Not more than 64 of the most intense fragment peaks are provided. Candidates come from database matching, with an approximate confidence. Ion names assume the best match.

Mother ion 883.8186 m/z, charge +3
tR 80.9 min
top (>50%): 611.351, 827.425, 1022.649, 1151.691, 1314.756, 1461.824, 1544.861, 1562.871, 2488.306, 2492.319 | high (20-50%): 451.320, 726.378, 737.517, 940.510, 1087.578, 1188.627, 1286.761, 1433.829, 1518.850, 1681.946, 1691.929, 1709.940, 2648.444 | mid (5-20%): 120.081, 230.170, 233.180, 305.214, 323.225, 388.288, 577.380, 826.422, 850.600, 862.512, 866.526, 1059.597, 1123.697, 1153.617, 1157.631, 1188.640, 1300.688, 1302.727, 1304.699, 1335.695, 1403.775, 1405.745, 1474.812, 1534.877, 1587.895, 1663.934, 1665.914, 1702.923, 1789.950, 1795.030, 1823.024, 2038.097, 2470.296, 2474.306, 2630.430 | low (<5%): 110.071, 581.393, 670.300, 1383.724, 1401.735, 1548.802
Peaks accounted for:
* 827.43 = y4
* 1562.87 = b8
* 1544.86 = b8-H2O
* 1461.82 = b7
* 1314.76 = b6
* 611.35 = y2
* 1022.65 = b4
* 1151.69 = b5
* 1709.94 = b9
* 726.38 = y3
* 1691.93 = b9-H2O
* 940.51 = y5
* 1286.76 = a6
* 1433.83 = a7
* 1681.95 = a9
* 1087.58 = y6
* 451.32 = y1
* 1188.63 = y7
* 737.52 = b1
* 1823.02 = b10
* 305.21 = cleaved tag
* 1534.88 = a8
* 850.60 = b2
* 120.08 = imm. F
* 1123.70 = a5
* 1335.70 = y8
* 1795.03 = a10
Match: [+304.2071]-K[+304.2071]IGDEYFTFITDC[+57.0215]K[+304.2071], secure
Modified residues: a TMTpro tag on the N-terminus, a TMTpro tag on K1, carbamidomethylation on C13 and a TMTpro tag on K14
Molecular formula: C103[13C]21H192N20[15N]6O34S
Calculated monoisotopic mass: 2648.4342 Da
Cleavages seen: 12 of 13
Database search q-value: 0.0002
From protein: T-complex protein 1 subunit gamma (Cct3, Q6P502)
Location: 354-367
Protein's organism: Rattus norvegicus
Neutral mass: 2648.434 Da
Residues the ladder does not order: G3-D4

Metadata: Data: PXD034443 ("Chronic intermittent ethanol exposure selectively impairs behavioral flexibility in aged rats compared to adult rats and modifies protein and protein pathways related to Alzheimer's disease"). Species of origin: Rattus norvegicus. The digest was prepared with trypsin. Instrument | Q Exactive HF.